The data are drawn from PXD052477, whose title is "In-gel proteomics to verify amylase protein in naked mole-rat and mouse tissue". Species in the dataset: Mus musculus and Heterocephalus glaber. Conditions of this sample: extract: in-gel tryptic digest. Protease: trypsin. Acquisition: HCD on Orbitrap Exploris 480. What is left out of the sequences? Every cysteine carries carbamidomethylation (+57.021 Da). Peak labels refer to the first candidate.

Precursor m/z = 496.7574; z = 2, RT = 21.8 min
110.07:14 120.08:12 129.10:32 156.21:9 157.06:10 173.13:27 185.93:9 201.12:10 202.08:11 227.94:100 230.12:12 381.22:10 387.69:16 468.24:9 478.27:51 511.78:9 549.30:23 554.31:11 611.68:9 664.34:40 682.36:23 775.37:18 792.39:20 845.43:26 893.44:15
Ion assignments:
mz,ion
120.08,imm. F
129.10,y1-H2O
173.13,a2
201.12,b2
230.12,int. TQ
381.22,y3
387.69,y7-H2O++
478.27,y4
549.30,y5
664.34,y6
775.37,y7-NH3
792.39,y7
893.44,y8
Top candidate: VTQDAPSFK (near certain)
Modifications: none
Formula: C44H69N11O15
Calculated monoisotopic mass: 991.4975 Da
Intensity explained: 54%
Bond coverage: 6 of 8
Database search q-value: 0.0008
Termini: one end was not made by the enzyme
Stretches of unproven order: S7-K9